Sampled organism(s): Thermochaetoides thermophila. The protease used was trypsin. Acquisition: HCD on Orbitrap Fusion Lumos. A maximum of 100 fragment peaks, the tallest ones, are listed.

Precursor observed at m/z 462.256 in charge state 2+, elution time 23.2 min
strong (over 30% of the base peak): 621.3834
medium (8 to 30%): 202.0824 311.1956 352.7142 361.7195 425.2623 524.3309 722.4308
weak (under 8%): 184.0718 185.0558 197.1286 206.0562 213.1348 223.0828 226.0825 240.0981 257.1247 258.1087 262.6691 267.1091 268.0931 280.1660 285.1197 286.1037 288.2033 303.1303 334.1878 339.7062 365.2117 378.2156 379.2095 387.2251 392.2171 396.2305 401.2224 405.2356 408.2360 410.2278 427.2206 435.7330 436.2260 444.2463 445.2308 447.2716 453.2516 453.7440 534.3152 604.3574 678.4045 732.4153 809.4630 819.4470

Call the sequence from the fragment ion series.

For precursor m/z 462.256 and charge 2+: neutral mass 922.497 Da.

The y ladder begins at 19.018 (water plus a proton) and is read from the C-terminus:
y2 288.2033: +269.1855 = possibly L/I + R
y3 425.2623: +137.0590 = H
y4 524.3309: +99.0686 = V
y5 621.3834: +97.0525 = P
y6 722.4308: +101.0474 = T
y7 809.4630: +87.0322 = S
MH+ minus the last y ion: 114.04 = N

We read the b series from the N-terminus, starting from a proton (1.007):
b2 202.0824: +201.0751 = possibly N + S
b3 303.1303: +101.0479 = T

Partial sequence: NSTPVH[269.1855 Da].

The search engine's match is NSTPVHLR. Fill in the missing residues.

269.1855 = LR (calculated 269.185)
Total: 922.498 Da calculated, 922.497 Da from the precursor.

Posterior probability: 0.99
Matched peaks: 621.3834 y5 | 311.1956 y5++ | 722.4308 y6 | 425.2623 y3 | 352.7142 y6-H2O++ | 202.0824 b2 | 524.3309 y4 | 361.7195 y6++ | 285.1197 b3-H2O | 809.4630 y7 | 288.2033 y2 | 604.3574 y5-NH3 | 453.7440 precursor-NH3++ | 184.0718 b2-H2O | 408.2360 y3-NH3 | 303.1303 b3 | 334.1878 internal-PVH | 185.0558 b2-NH3 | 286.1037 b3-NH3 | 453.2516 precursor-H2O++ | 197.1286 internal-PV | 262.6691 y4++ | 405.2356 y7++ | 396.2305 y7-H2O++ | 447.2716 internal-PVHL